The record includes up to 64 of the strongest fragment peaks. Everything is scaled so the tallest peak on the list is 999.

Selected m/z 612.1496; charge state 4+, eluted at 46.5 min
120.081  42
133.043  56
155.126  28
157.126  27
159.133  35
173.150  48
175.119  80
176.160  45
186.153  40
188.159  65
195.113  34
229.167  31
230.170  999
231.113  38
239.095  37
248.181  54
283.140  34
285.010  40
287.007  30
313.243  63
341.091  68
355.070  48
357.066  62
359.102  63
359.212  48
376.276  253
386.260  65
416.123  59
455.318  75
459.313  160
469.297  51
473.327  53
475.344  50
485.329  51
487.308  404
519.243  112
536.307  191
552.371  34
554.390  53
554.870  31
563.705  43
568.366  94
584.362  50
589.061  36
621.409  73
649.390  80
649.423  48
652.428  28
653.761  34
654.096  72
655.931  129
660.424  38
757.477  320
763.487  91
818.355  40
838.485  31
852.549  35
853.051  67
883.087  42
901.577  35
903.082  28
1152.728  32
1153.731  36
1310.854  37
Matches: {"(ac)-SK(tmt)PPPK(tmt)PVK(tmt)PGQVK(tmt)": "99%"}
Formula: C103[13C]16H201N23[15N]4O26
Precursor mass error: +1.6 ppm
Bond coverage: 8 of 13
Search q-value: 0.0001
Protein: Osteoclast-stimulating factor 1 (Ostf1, Q62422)
Residues: 2-15
Species: Mus musculus
Annotated peaks: 230.170 [tag ion]; 487.308 [b2]; 757.477 [y5]; 376.276 [y1]; 459.313 [a2]; 655.931 [y8++]; 568.366 [b6++]; 621.409 [y11+++]; 654.096 [y12+++ isotope]; 554.390 [internal-K(tmt)PV]; 469.297 [b2-H2O]; 475.344 [y2]; 584.362 [b3]; 649.423 [internal-K(tmt)PPP]; 563.705 [b9+++]; 883.087 [y10++]; 660.424 [y4]; 1310.854 [y8]; 589.061 [y10+++]; 552.371 [internal-K(tmt)PP]; 283.140 [internal-PGQ]; 653.761 [y12+++]

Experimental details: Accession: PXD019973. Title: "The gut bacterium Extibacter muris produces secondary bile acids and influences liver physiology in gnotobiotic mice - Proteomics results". The biological source of the sample is Mus musculus. The sample: material: liver. Cleavage enzyme: trypsin. MS used: Q Exactive HF.